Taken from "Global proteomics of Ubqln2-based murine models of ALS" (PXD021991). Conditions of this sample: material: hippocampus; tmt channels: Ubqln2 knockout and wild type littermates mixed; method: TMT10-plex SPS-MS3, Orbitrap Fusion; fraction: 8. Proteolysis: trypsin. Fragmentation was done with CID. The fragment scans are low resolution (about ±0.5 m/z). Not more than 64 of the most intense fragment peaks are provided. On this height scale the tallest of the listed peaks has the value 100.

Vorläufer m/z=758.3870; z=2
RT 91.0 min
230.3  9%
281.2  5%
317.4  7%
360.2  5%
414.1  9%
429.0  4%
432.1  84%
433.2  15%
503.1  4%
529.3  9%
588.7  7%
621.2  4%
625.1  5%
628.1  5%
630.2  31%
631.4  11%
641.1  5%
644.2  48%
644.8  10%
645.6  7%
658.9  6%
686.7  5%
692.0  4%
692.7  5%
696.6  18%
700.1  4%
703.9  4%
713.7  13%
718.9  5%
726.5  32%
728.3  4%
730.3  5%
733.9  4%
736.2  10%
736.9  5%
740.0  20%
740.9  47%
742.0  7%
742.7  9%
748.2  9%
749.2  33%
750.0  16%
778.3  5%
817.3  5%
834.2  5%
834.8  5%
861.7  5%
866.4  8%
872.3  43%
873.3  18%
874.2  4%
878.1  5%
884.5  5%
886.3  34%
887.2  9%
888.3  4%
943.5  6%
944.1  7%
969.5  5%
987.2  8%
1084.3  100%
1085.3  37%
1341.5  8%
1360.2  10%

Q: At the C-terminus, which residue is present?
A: Arginine [R].

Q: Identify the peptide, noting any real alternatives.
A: (+229.16)-SDPDLETPWAR
Chance of being right: 0.99

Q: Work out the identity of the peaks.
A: y9 at 1084.3 | y3 or b2 at 432.1 | b4 at 644.2 | y7 at 872.3 | y9 iso1 at 1085.3 | b6 at 886.3 | prec-H2O(2+) at 749.2 | y5 at 630.2 | y7 iso1 at 873.3 | y5 iso1 at 631.4 | y4 or b3 at 529.3 | b2-H2O or y3-H2O at 414.1 | b6 iso1 at 887.2 | b10 at 1341.5 | y8 or b7 at 987.2

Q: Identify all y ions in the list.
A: y5, y7 and y9.

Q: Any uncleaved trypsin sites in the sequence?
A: Zero.